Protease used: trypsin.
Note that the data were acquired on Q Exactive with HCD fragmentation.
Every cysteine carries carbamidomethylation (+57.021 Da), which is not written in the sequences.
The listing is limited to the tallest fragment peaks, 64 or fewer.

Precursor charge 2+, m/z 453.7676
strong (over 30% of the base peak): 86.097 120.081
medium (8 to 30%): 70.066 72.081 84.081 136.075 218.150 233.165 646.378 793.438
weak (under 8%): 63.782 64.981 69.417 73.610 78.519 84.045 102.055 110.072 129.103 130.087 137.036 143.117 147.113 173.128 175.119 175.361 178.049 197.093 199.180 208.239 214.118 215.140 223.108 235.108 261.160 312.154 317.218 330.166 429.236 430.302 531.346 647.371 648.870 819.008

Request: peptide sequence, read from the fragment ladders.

Since the precursor at m/z 453.7676 has charge 2+, its neutral mass is 905.521 Da.

The y ladder begins at 19.018 (water plus a proton) and is read from the C-terminus:
y1 147.113: +128.095 = K
y2 218.150: +71.037 = A
y3 317.218: +99.068 = V
y4 430.302: +113.084 = L/I
y5 531.346: +101.044 = T
y6 646.378: +115.032 = D
y7 793.438: +147.060 = F
From the last y ion to the whole peptide (MH+): 113.09 = L/I

The matched peptide is LFDTLVAK, calculated mass 905.522 Da. These steps cannot tell L from I.

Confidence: 99%
Peak assignments: {"y1": 147.11, "y2": 218.15, "y3": 317.22, "y4": 430.30, "y5": 531.35, "y6": 646.38, "y7": 793.44, "b2": 261.16, "y1-H2O": 129.10, "y1-NH3": 130.09, "a2": 233.17, "TL internal": 215.14, "DTL-H2O internal": 312.15, "DTL internal": 330.17, "DTLV internal": 429.24, "immonium V": 72.08, "immonium K-NH3": 84.08, "immonium L/I": 86.10, "immonium F": 120.08}